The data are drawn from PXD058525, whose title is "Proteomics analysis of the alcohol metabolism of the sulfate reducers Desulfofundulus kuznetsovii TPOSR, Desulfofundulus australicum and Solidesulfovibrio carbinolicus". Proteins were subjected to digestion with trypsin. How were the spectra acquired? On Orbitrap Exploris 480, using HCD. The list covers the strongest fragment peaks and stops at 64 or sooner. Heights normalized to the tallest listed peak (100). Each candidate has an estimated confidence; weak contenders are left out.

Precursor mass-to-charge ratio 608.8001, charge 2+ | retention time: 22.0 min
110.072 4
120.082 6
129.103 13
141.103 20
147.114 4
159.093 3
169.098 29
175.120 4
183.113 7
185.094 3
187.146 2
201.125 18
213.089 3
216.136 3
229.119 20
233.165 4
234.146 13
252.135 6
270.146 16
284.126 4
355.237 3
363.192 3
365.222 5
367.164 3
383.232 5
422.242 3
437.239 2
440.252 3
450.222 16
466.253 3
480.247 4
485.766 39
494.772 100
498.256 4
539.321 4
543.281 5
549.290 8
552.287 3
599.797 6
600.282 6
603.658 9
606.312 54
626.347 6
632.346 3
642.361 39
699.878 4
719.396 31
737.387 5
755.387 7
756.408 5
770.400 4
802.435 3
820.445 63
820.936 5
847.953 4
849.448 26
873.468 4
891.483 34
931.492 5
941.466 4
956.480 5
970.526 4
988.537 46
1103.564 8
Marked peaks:
175.120 → y1 +R
626.347 → y6
755.387 → y7 +E
941.466 → y8 +W
552.287 → y5-NH3
599.797 → parent-H2O++
600.282 → parent-NH3++
110.072 → imm H
120.082 → imm F
159.093 → imm W
First choice: QFWEGHGLSR (prob. 90%)
PTMs: none
Matched intensity: 6%
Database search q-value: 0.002
Source protein: BREX-3 system phosphatase PglZ (pglZ, A0A4P6HJP2)
Protein positions: 475-484
Probably mixed in: IDPATLGVSESK, charge 2, m/z 608.83; its peaks: y1 147.114, b2 229.119, y2 234.146, y4 450.222, b5 498.256, y5 549.290, y6 606.312, y7 719.396, y8 820.445, y9 891.483, y10 988.537, y11 1103.564